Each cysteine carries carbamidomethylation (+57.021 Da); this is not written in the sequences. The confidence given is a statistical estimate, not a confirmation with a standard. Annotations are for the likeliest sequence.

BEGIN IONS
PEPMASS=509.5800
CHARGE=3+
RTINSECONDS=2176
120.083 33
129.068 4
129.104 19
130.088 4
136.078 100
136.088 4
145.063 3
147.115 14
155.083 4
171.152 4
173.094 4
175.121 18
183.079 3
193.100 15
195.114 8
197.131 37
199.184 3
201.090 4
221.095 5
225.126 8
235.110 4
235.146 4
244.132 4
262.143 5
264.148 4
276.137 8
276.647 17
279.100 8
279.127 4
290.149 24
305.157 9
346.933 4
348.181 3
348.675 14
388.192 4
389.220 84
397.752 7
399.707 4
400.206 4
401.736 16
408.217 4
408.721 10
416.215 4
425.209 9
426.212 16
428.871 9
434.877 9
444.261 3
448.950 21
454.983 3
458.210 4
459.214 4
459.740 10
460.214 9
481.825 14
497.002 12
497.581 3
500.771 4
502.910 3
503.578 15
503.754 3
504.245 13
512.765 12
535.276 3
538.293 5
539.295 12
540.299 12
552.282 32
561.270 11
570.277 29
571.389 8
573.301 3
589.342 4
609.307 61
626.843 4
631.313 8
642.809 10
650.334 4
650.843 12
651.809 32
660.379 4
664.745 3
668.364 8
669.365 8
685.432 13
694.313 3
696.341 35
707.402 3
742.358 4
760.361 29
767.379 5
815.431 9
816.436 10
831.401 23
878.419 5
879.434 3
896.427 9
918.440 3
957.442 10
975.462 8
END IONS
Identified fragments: y(1) 175.121, y(2) 290.149, y(3) 389.220, y(3)^2 195.114, y(4) 552.282, y(4)^2 276.647, y(5) 609.307, y(5)^2 305.157, y(6) 696.341, y(6)^2 348.675, y(7) 767.379, y(8) 896.427, y(9)^2 512.765, y(10)^2 570.277, y(11)^2 651.809, y(11)^3 434.877, b(2) 225.126, b(3) 388.192, b(5) 631.313, b(6) 760.361, b(7) 831.401, b(8) 918.440, b(9) 975.462, y(8)-H2O 878.419, y(9)-H2O^2 503.754, y(9)-NH3^2 504.245, y(10)-H2O^2 561.270, y(11)-H2O^2 642.809, b(6)-H2O 742.358, b(9)-H2O 957.442, a(2) 197.131, parent-H2O^3 503.578, int(SG) 145.063, int(EA-CO) 173.094, int(EA-H2O) 183.079, int(GY-CO) 193.100, int(EA) 201.090, int(GY) 221.095, int(DK) 244.132, int(YD) 279.100, imm Y 136.078
Matches:
1. [Gln->pyro-Glu]-QIYDKEASGYVDR	99%
Mods: cyclisation to pyroglutamate on the N-terminus; Chemical formula: C67H99N17O24; Bond coverage: 11 of 12; Protein: EF-hand domain-containing protein 1 (EFHC1, Q5JVL4); Protein positions: 584-596; Taxon: Homo sapiens; Precursor neutral mass: 1525.718 Da; Residues the ladder does not order: Q1-I2

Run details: Sample source (organism): Homo sapiens. Fragmented using HCD.